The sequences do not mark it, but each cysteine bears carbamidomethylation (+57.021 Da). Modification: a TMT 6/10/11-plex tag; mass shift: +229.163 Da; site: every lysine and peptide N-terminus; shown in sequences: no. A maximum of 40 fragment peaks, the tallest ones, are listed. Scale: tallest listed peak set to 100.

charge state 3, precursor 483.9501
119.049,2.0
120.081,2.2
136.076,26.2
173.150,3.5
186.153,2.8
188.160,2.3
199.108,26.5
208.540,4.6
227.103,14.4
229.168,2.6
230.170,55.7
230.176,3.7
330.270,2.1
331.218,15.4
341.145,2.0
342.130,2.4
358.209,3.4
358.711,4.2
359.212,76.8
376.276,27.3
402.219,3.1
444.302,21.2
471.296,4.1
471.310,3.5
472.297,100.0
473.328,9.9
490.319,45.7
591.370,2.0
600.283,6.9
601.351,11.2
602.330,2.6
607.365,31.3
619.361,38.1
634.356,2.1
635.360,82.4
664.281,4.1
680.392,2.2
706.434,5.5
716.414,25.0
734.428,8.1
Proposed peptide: ELYVPENK [0.99]
Formula: C61[13C]8H110N12[15N]2O19; Monoisotopic mass: 1448.8281 Da; Precursor error: +0.3 ppm; Explained intensity: 90%; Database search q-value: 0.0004; Protein: Bifunctional 3'-phosphoadenosine 5'-phosphosulfate synthase 1 (PAPSS1, O43252); Neutral mass: 1448.828 Da
Peak labels: 136.076 -> Imm-Y | 199.108 -> int PE-CO | 227.103 -> int PE | 230.170 -> whole tag | 331.218 -> a1 | 341.145 -> int PEN | 358.711 -> y4++ | 359.212 -> b1 | 376.276 -> y1 | 444.302 -> a2 | 472.297 -> b2 | 490.319 -> y2 | 601.351 -> y3-H2O | 602.330 -> y3-NH3 | 607.365 -> a3 | 619.361 -> y3 | 635.360 -> b3 | 706.434 -> a4 | 716.414 -> y4 | 734.428 -> b4

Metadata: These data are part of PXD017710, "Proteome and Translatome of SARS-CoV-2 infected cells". Derived from Homo sapiens. Enzyme used for proteolysis: trypsin. Fragment spectra were generated by HCD and measured on Q Exactive HF.